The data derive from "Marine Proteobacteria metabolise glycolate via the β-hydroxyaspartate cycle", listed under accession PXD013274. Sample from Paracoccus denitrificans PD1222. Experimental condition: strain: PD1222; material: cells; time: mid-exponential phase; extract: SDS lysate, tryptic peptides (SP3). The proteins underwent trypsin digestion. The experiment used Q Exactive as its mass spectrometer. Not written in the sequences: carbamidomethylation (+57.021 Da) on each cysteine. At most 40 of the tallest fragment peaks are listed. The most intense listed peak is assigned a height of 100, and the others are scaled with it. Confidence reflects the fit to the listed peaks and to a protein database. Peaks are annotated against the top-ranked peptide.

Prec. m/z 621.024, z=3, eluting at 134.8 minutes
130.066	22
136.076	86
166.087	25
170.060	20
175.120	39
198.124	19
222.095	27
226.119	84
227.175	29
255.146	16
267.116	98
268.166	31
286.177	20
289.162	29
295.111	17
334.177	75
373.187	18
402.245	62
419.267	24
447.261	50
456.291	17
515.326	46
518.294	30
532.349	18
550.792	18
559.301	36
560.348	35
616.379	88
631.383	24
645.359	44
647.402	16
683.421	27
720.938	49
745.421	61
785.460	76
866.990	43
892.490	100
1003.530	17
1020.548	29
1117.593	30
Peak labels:
* 136.076 = imm(Y)
* 175.120 = y1
* 198.124 = int PQ-CO
* 226.119 = int PQ
* 227.175 = int LL
* 289.162 = y2
* 334.177 = b3
* 373.187 = int PQF
* 402.245 = y3
* 419.267 = a4
* 447.261 = b4
* 515.326 = y4
* 532.349 = a5
* 550.792 = y9-NH3^2+
* 559.301 = y9^2+
* 560.348 = b5
* 616.379 = y5
* 745.421 = y6
* 892.490 = y7
* 1003.530 = y8-NH3
* 1020.548 = y8
* 1117.593 = y9
What it could be:
* IGYLLLAPQFETLLNR | 0.99
Elemental formula: C88H141N21O23
Theoretical neutral mass: 1860.0509 Da
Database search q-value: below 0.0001
Source protein: Transcriptional regulator, TetR family (Pden_4630, A1BAZ9)
Location: 155-170
Organism: Paracoccus denitrificans
Measured neutral mass: 1860.050 Da
Stretches of unproven order: I1-Y3, L6-A7